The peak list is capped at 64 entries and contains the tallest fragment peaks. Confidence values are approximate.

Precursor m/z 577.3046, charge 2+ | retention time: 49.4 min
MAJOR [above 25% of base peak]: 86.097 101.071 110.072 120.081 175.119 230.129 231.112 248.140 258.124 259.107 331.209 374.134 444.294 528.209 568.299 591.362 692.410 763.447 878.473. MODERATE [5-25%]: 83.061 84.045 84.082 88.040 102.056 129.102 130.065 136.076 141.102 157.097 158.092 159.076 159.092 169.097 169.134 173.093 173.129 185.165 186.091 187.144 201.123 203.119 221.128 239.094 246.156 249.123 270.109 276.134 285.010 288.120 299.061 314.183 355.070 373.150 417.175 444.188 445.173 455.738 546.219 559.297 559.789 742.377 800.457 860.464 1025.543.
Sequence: QFDATFIGVR
Conf.: 99%
Competing matches: none
Modifications: none | Calculated monoisotopic mass: 1152.5928 Da | Precursor error: +1.6 ppm | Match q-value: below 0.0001 | Source protein: Secreted protein putative Thioredoxin-like domain (FRAAL1526, Q0RQJ2) | Protein positions: 107-116 | Species: Frankia alni | Order not shown by the fragments: G8-V9
Explained peaks:
84.045 Q-NH3 immonium
86.097 L/I immonium
88.040 D immonium
101.071 a1
120.081 F immonium
129.102 int GV-CO
157.097 int GV
158.092 y1-NH3
173.093 int AT
175.119 y1
221.128 int TF-CO
231.112 int TF-H2O
248.140 a2
249.123 int TF
258.124 b2-H2O
259.107 b2-NH3
270.109 int DAT-H2O
276.134 b2
288.120 int DAT
314.183 y3-NH3
331.209 y3
373.150 b3-H2O
374.134 b3-NH3
444.188 b4-H2O
444.294 y4
445.173 b4-NH3
546.219 b5-NH3
568.299 parent-H2O++
591.362 y5
692.410 y6
763.447 y7
860.464 y8-H2O
878.473 y8
1025.543 y9

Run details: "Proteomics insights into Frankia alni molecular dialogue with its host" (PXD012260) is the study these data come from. The sample was prepared from Frankia alni ACN14a. Peptides were generated by digestion with trypsin. Tandem mass spectra were obtained on Q Exactive.